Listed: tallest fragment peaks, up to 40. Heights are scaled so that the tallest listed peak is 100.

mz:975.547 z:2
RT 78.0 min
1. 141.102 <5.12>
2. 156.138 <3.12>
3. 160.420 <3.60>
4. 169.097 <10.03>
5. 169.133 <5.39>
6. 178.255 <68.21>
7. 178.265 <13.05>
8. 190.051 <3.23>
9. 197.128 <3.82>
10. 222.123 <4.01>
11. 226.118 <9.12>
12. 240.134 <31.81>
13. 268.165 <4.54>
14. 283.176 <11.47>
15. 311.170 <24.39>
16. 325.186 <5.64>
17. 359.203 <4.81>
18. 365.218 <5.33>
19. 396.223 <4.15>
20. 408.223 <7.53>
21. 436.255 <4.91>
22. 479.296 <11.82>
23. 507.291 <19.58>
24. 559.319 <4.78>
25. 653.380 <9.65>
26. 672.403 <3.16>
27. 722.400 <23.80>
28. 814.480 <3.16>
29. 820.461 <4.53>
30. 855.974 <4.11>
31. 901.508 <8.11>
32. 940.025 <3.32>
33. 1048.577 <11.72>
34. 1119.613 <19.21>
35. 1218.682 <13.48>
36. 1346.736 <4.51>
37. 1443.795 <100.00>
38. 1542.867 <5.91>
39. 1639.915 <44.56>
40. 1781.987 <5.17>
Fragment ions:
ion	m/z
y14	1443.795
y16	1639.915
b3	240.134
b4	311.170
y14(2+)	722.400
b6	507.291
y11	1119.613
y12	1218.682
a6	479.296
y10	1048.577
a4	283.176
b2	169.097
internal PQ	226.118
y9	901.508
b5	408.223
y15	1542.867
internal VPQ	325.186
internal PV-CO	169.133
internal APVP	365.218
y18	1781.987
a2	141.102
internal PAAPV	436.255
y3	359.203
y5	559.319
internal APV	268.165
y16(2+)	820.461
y13	1346.736
internal PQVA	396.223
y17(2+)	855.974
b3-H2O	222.123
internal PV	197.128
y19(2+)	940.025
y6	672.403
y8	814.480
Ranking: {"APAAPVPQVAFSAALSLPRS": "secure"}
PTMs: none
Matched intensity: 81%
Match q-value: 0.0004
Organism: Homo sapiens
Order not fixed by the main ion series: S16-L17, P18-S20

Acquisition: The sample derives from Homo sapiens. Recorded for this sample: material: brain tumor tissue; clinical group: medulloblastoma; extract: HLA class II immunoprecipitation (Tü39 and L243). Digestion protocol: none (no protease). Precursors were fragmented using HCD; instrument: Orbitrap Fusion Lumos.